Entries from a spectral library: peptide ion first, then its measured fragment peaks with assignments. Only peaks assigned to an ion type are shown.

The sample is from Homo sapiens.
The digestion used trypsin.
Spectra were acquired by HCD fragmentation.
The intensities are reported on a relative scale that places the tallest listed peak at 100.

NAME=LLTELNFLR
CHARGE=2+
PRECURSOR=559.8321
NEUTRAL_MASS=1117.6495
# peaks
102.0554=9% "imm. E"
120.0811=39% "imm. F"
158.0925=10% "y1-NH3"
175.1193=65% "y1"
187.1441=10% "int LT-CO"
197.1285=7% "int LT-H2O"
199.1807=77% "a2"
203.1027=16% "int TE-CO"
213.0872=9% "int TE-H2O"
215.1382=12% "int LT"
225.1234=36% "int EL-H2O"
227.1756=25% "b2"
228.1344=7% "int LN"
231.0968=13% "int TE"
243.1334=24% "int EL"
262.1189=4% "int NF"
271.1770=9% "y2-NH3"
288.2033=15% "y2"
310.2144=4% "b3-H2O"
344.1806=4% "int LTE"
375.2038=8% "int LNF"
418.2458=3% "y3-NH3"
435.2723=8% "y3"
549.3136=20% "y4"
662.3995=56% "y5"
773.4239=7% "y6-H2O"
791.4406=30% "y6"
892.4891=100% "y7"
1005.5708=16% "y8"
ID confidence: 0.99

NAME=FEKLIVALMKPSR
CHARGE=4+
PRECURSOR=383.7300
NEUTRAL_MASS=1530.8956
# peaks
120.0810=65% "imm. F"
143.1180=10% "int VA-CO"
157.1336=29% "int AL-CO"
171.1127=9% "int VA"
175.1188=17% "y1"
180.1056=3% "y3^2"
185.1282=10% "int AL"
199.1804=6% "int LI-CO"
227.1749=2% "int LI"
235.6396=2% "y4-NH3^2"
244.1525=3% "y4^2"
249.1236=11% "a2"
260.1427=10% "int MK"
262.1497=7% "y2"
277.1178=8% "b2"
284.1965=9% "int IVA"
309.6726=12% "y5^2"
341.1933=7% "y3-H2O"
342.1764=8% "y3-NH3"
353.2173=6% "int EKL-H2O"
355.2721=3% "int KLI"
359.2038=100% "y3"
366.2148=28% "y6^2"
371.2277=7% "int EKL"
401.7338=61% "y7^2"
405.2131=8% "b3"
451.2687=24% "y8^2"
487.2992=52% "y4"
500.2860=16% "b4-H2O"
507.8100=6% "y9^2"
508.3130=6% "y9^2 iso1"
518.2976=35% "b4"
564.3572=3% "y10^2"
603.3857=7% "a5"
618.3384=74% "y5"
631.3796=18% "b5"
731.4257=17% "y6"
802.4569=11% "y7"
901.5251=4% "y8"
ID confidence: 0.99

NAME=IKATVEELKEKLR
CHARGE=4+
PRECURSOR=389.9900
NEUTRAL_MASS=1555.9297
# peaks
102.0555=14% "imm. E"
173.1285=13% "int TV-CO"
175.1191=41% "y1"
200.1394=6% "y3-NH3^2"
201.1232=8% "int TV"
242.1858=6% "b2"
259.0932=7% "int EE"
288.2028=29% "y2"
337.2215=26% "y5^2"
393.7638=46% "y6^2"
416.2983=48% "y3"
449.2801=66% "y7-H2O^2"
458.2852=24% "y7^2"
481.9561=35% "y12^3"
513.8012=100% "y8-H2O^2"
522.8065=69% "y8^2"
545.3393=56% "y4"
572.3383=15% "y9^2"
622.8641=11% "y10^2"
658.3815=12% "y11^2"
673.4345=15% "y5"
ID confidence: 0.99

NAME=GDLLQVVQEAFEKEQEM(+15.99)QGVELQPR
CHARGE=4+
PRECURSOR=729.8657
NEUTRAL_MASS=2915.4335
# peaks
101.0713=27% "imm. Q"
102.0553=18% "imm. E"
120.0809=36% "imm. F"
173.0559=6% "b2"
175.1194=19% "y1"
199.1813=16% "int LL-CO"
200.1402=23% "int QV-CO"
201.1235=6% "int DL-CO"
227.1755=7% "int LL"
228.1342=34% "int QV"
229.1185=6% "int DL"
242.1501=42% "int LQ"
255.1454=28% "y2-NH3"
258.1093=21% "int QE"
258.1451=7% "a3"
272.1719=57% "y2"
286.1395=77% "b3"
327.2025=17% "int QVV"
329.1461=5% "int QEA"
341.2183=15% "int LQV"
355.2353=8% "int LLQ"
371.2281=7% "a4"
386.2055=5% "int KEQ"
399.2248=17% "b4"
400.2273=27% "y3"
454.7520=7% "y8-H2O^2"
513.3170=54% "y4"
527.2823=6% "b5"
626.3475=8% "b6"
642.3561=100% "y5"
725.4288=6% "b7"
741.4269=34% "y6"
798.4483=86% "y7"
909.4745=6% "y8-NH3"
926.5041=29% "y8"
ID confidence: 0.99